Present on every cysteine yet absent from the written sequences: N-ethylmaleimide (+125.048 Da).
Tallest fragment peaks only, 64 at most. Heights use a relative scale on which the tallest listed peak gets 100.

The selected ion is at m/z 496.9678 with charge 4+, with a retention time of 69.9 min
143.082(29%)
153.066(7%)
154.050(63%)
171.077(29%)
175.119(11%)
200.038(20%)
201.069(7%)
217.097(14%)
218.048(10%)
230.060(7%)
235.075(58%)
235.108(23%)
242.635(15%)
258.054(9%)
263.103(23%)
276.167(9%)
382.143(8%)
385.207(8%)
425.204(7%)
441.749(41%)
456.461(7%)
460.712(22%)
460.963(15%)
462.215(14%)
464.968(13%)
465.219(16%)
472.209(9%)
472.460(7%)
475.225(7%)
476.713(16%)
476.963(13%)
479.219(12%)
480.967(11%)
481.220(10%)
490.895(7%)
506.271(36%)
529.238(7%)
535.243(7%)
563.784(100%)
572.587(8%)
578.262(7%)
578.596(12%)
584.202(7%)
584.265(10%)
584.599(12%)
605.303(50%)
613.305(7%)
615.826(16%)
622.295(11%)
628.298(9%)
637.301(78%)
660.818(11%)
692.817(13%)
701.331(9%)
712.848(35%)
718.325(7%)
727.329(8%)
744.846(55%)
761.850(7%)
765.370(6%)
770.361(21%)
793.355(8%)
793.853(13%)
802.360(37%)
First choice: SM[Oxidation]FDSQM[Oxidation]DELREAHTR
How sure: confident
Alternative assignments: none close
PTMs: oxidation on M2 and oxidation on M7
Precursor error: +0.3 ppm
Explained intensity: 64%
Bond coverage: 13 of 15
From protein: Kinesin heavy chain (Khc, P17210)
Measured neutral mass: 1983.842 Da
Peak identities: b2-CH4SO = 171.08, y1 = 175.12, b2 = 235.08, internal-FD-CO = 235.11, y4^2 = 242.64, internal-FD = 263.10, y2 = 276.17, b3 = 382.14, y6^2 = 385.21, y10^3 = 425.20, y7^2 = 441.75, precursor-CH4SO^4 = 480.97, precursor-CH4SO^4+i = 481.22, y8^2 = 506.27, y13^3 = 535.24, y9^2 = 563.78, b5 = 584.20, y14^3 = 584.27, y14^3+i = 584.60, y10-CH4SO^2 = 605.30, y5 = 613.31, y10-H2O^2 = 628.30, y10^2 = 637.30, y11-NH3^2 = 692.82, y11^2 = 701.33, y12-CH4SO^2 = 712.85, y12^2 = 744.85, y13-CH4SO^2 = 770.36, y13-H2O^2 = 793.36, y13-NH3^2 = 793.85, y13^2 = 802.36

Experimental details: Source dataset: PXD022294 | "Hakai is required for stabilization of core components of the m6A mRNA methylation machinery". The sample originates from Drosophila melanogaster. Enzyme: trypsin. Instrument: Q Exactive Plus; fragmentation: HCD.